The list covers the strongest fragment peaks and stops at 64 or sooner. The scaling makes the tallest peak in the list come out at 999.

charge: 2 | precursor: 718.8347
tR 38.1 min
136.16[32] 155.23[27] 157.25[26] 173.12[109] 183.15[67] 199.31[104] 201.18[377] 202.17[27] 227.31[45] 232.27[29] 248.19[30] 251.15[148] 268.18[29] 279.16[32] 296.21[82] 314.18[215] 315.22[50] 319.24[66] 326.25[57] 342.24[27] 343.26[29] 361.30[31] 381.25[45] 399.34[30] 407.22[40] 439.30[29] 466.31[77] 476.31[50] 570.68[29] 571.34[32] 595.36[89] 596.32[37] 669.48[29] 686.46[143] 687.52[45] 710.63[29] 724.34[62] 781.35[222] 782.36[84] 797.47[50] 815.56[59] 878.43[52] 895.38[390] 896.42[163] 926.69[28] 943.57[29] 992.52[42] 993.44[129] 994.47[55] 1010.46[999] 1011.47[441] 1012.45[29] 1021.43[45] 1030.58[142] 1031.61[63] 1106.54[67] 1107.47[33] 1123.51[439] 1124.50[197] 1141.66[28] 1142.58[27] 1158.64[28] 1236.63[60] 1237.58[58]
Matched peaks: {"173.12": "a2", "183.15": "b2-H2O", "201.18": "b2", "232.27": "y2", "296.21": "b3-H2O", "314.18": "b3", "319.24": "y3", "399.34": "a4", "466.31": "y4", "595.36": "y5", "596.32": "y5 iso1", "724.34": "y6", "781.35": "y7", "782.36": "y7 iso1", "878.43": "y8-NH3", "895.38": "y8", "896.42": "y8 iso1", "992.52": "y9-H2O", "993.44": "y9-NH3", "994.47": "y9-NH3 iso1", "1010.46": "y9", "1011.47": "y9 iso1", "1106.54": "y10-NH3", "1107.47": "y10-NH3 iso1", "1123.51": "y10", "1124.50": "y10 iso1", "1236.63": "y11", "1237.58": "y11 iso1"}
Match: EALIDNGEEFSGR
How sure: 99%
PTMs: none
Molecular formula: C60H93N17O24
Calculated monoisotopic mass: 1435.6579 Da
Error: -2.1 ppm
Share of listed intensity explained: 73%
Backbone bonds with an ion: 10 of 12
From protein: Cytochrome P450 2C8 (CYP2C8, P10632)
Position in protein: 85-97
Organism: Homo sapiens
Stretches of unproven order: E1-A2, G12-R13

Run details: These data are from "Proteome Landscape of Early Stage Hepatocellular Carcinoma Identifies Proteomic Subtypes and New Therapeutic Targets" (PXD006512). Origin (species): Homo sapiens. Enzymatic digestion was performed using trypsin. How were the spectra acquired? On Orbitrap Fusion, using HCD. The fragment scans are low resolution (about ±0.5 m/z).